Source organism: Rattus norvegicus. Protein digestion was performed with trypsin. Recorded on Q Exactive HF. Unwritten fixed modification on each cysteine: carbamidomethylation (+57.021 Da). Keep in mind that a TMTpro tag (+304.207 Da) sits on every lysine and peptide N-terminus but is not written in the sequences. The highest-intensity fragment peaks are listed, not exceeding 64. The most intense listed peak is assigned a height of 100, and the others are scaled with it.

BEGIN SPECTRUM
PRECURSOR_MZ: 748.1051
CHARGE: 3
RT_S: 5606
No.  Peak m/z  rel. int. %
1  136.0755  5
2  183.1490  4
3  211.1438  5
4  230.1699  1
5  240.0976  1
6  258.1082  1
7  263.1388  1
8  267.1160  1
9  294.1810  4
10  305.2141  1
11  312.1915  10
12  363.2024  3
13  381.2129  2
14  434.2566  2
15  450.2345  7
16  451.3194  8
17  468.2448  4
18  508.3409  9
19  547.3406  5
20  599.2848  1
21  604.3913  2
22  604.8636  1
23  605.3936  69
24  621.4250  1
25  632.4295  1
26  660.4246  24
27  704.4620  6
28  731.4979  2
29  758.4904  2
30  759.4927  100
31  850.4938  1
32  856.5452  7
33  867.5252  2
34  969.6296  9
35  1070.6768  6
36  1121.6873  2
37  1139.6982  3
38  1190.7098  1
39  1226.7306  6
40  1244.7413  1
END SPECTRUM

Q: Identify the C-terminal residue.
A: K, that is, lysine.

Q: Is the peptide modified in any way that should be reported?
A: Negative.

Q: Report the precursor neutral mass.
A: Subtract 1.00728 from the m/z and multiply the result by 3: 2241.293 Da.

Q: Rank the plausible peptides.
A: ELLVPLTSSMYVPGK (very strong, 99%)

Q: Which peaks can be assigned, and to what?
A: 136.0755 immonium Y | 183.1490 int. PL-CO | 211.1438 int. PL | 263.1388 int. YV | 294.1810 int. PLT-H2O | 305.2141 tag ion | 312.1915 int. PLT | 434.2566 b1 | 451.3194 y1 | 508.3409 y2 | 547.3406 b2 | 605.3936 y3 | 632.4295 a3 | 660.4246 b3 | 704.4620 y4 | 731.4979 a4 | 759.4927 b4 | 850.4938 y5-NH3 | 856.5452 b5 | 867.5252 y5 | 969.6296 b6 | 1070.6768 b7 | 1139.6982 b8-H2O | 1226.7306 b9-H2O | 1244.7413 b9